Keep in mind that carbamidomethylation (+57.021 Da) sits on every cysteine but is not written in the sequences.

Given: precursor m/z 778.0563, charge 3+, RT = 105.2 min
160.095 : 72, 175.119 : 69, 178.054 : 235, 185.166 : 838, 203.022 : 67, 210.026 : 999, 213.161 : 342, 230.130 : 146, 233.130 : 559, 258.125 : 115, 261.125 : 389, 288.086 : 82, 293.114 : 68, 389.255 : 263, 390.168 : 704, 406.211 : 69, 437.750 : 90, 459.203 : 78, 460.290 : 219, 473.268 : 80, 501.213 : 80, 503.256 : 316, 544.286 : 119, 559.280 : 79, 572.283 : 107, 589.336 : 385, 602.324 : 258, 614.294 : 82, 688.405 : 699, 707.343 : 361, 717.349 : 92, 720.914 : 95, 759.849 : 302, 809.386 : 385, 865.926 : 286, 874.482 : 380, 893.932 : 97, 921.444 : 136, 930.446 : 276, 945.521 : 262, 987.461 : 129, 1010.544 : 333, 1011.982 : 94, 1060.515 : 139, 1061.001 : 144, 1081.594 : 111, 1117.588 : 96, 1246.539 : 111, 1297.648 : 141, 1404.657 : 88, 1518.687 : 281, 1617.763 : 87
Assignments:
y4: 389.26
y5: 460.29
y6: 589.34
y7: 688.41
y8: 874.48
y8^2: 437.75
y9: 945.52
y9^2: 473.27
y11: 1117.59
y11^2: 559.28
y14: 1404.66
y15: 1518.69
y15^2: 759.85
y16: 1617.76
y16^2: 809.39
y17^2: 865.93
y18^2: 930.45
y19^2: 1011.98
y20^2: 1060.52
y20^3: 707.34
b2: 213.16
b5: 602.32
y18-18^2: 921.44
a2: 185.17
AW-28 internal: 230.13
PY-28 internal: 233.13
AW internal: 258.13
PY internal: 261.13
GDN(+0.98) internal: 288.09
YE internal: 293.11
PYE internal: 390.17
PYEI internal: 503.26
Possible identities:
  LVPYEIVNGDN(+0.98)GDAWVEAGGKK (confidence 65%)
  LVPYEIVN(+0.98)GDNGDAWVEAGGKK (confidence 25%)
The peaks do not settle the modification site.
Measured neutral mass: 2331.147 Da

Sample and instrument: Digestion: trypsin. Acquired on Q Exactive.